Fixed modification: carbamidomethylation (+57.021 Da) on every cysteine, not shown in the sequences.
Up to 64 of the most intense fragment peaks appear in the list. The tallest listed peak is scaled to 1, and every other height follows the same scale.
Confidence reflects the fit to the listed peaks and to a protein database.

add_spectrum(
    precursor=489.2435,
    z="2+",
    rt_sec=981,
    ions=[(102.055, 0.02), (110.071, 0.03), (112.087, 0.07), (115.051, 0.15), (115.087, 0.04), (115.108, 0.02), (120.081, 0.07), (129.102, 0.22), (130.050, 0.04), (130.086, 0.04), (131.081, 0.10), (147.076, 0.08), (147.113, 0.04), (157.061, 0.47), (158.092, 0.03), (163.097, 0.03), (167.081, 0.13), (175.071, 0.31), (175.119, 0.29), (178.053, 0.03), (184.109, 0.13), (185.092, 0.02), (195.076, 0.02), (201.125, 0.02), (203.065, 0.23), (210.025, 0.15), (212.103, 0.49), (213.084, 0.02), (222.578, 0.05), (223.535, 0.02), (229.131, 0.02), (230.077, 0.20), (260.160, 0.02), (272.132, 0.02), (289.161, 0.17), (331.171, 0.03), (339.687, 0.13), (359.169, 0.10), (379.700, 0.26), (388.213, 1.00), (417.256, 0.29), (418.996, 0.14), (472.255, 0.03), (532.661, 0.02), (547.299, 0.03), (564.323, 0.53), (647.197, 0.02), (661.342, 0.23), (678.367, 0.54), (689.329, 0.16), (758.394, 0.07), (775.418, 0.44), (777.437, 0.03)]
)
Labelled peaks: {"112.087": "imm R-NH3", "120.081": "imm F", "158.092": "y1-NH3", "175.071": "a2", "175.119": "y1", "184.109": "PN-CO internal", "185.092": "DP-CO internal", "203.065": "b2", "212.103": "PN internal", "213.084": "DP internal", "272.132": "y2-NH3", "289.161": "y2", "331.171": "y5-NH3++", "339.687": "y5++", "359.169": "PNF internal", "379.700": "y6-NH3++", "388.213": "y6++", "417.256": "y3", "547.299": "y4-NH3", "564.323": "y4", "661.342": "y5-NH3", "678.367": "y5", "689.329": "b6", "758.394": "y6-NH3", "775.418": "y6"}
First choice: SDPNFKNR
Probability: 99%
Alternative assignments: n/a
Calculated monoisotopic mass: 976.4726 Da | Precursor mass error: -0.2 ppm | Explained intensity: 72% | Backbone bonds with an ion: 6 of 7 | From protein: Mitochondrial import receptor subunit TOM20 homolog (TOMM20, Q15388) | Protein positions: 30-37 | Protein's organism: Homo sapiens | Measured neutral mass: 976.472 Da | Residues whose order the peaks leave open: S1-D2

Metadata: In terms of species, the sample is from Homo sapiens. Recorded for this sample: material: colon tissue; method: LC-MS/MS, Q Exactive HF. The protease used was trypsin. The data were collected using HCD fragmentation.